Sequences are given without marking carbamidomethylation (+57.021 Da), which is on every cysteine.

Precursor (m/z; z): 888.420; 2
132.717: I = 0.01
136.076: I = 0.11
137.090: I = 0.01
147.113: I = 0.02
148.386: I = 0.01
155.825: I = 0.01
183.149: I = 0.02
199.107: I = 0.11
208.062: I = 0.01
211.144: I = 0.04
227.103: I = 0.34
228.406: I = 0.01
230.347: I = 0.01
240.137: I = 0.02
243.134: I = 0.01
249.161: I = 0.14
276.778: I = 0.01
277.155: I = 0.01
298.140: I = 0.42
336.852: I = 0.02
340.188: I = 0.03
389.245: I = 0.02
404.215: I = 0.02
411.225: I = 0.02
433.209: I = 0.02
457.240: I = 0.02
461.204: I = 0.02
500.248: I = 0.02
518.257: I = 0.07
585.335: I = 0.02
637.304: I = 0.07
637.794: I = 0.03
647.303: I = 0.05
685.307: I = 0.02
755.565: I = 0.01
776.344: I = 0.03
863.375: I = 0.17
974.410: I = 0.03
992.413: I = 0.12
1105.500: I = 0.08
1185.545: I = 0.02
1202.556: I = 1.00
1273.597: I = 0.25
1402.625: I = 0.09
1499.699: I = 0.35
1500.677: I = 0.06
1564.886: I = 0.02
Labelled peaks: 147.113 [y1], 404.215 [y4], 518.257 [y5], 647.303 [y6], 776.344 [y7], 863.375 [y8], 992.413 [y9], 1105.500 [y10], 1202.556 [y11], 1273.597 [y12], 637.304 [y12 2+], 1402.625 [y13], 1499.699 [y14], 277.155 [b2], 1500.677 [b14], 500.248 [y5-H2O], 974.410 [y9-H2O], 1185.545 [y11-NH3], 249.161 [a2], 183.149 [internal LP-CO], 199.107 [internal PE-CO], 211.144 [internal LP], 227.103 [internal PE], 243.134 [internal LE], 298.140 [internal PEA], 340.188 [internal LPE], 411.225 [internal LPEA], 685.307 [internal PLESEE], 136.076 [imm. Y]
Best match: YLPEAPLESEENAGEK
Assignment confidence: 0.99
Modifications: none
Chemical formula: C77H118N18O30
Share of listed intensity explained: 93%
Cleavages seen: 13 of 15
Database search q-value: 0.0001
Protein match: Apoptosis inhibitor 5 (LOC113508414, A0A7E5X3L8)
Species: Trichoplusia ni
Observed mass: 1774.825 Da

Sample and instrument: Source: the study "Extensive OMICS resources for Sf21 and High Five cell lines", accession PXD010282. The study covers Spodoptera frugiperda and Trichoplusia ni. Conditions of this sample: strain: High Five; material: cells; extract: tryptic peptides, high pH reversed-phase prefractionated; method: MaxQuant Andromeda peak list, HCD FTMS. The protein sample was treated with trypsin for digestion. Peaks come from MaxQuant's processed lists, in which most multiply charged fragments are given as 1+.